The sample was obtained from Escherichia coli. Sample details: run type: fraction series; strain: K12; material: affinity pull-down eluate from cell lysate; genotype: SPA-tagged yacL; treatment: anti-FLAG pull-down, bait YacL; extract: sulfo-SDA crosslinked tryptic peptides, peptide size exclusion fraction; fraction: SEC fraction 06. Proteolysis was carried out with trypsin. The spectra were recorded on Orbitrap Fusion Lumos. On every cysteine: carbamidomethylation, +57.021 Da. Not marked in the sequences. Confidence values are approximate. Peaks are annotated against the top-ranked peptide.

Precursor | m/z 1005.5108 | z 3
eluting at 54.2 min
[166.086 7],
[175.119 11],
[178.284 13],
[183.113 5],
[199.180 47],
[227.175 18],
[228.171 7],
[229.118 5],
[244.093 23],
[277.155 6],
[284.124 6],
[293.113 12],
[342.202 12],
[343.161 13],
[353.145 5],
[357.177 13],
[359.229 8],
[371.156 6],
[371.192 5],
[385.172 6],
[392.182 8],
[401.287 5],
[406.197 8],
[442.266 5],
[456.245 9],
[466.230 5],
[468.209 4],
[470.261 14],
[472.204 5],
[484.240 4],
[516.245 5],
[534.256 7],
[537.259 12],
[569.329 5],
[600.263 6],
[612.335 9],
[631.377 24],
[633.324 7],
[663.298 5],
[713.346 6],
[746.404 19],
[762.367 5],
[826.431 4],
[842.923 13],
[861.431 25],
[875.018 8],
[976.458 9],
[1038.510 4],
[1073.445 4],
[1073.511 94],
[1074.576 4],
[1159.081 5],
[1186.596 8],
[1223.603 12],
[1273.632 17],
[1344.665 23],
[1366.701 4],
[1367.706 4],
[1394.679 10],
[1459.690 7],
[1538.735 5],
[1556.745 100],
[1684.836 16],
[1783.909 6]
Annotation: y1 (175.12), y3 (401.29), y5 (631.38), y6 (746.40), y7 (861.43), y8 (976.46), y9 (1073.51), y9++ (537.26), y10 (1186.60), y11 (1273.63), y12 (1344.67), y13 (1459.69), y14 (1556.75), y15 (1684.84), y15++ (842.92), y16 (1783.91), y18++ (1038.51), y21++ (1159.08), y22++ (1223.60), y25++ (1394.68), b2 (227.18), b3 (342.20), b4 (470.26), b5 (569.33), b8 (826.43), y14-H2O (1538.74), a2 (199.18), a4 (442.27), internal VK (228.17), internal ID (229.12), internal DQ (244.09), internal LY (277.16), internal PDA (284.12), internal YE (293.11), internal DQV (343.16), internal IDQ (357.18), internal PDAS (371.16), internal EGAL (371.19), internal YEV (392.18), internal LYE (406.20), internal IDQV (456.25), internal DQVE (472.20), internal PDASI (484.24)
Possible identities:
1) LIDQVEGALYEVKPDASIPDDDTELLR: confident
Monoisotopic mass: 3013.5132 Da
Precursor mass error: -0.9 ppm
Intensity explained: 84%
Backbone bonds with an ion: 21 of 26
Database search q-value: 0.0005
Source protein: Anti-adapter protein IraP (iraP, P0AAP0)
Location: 48-74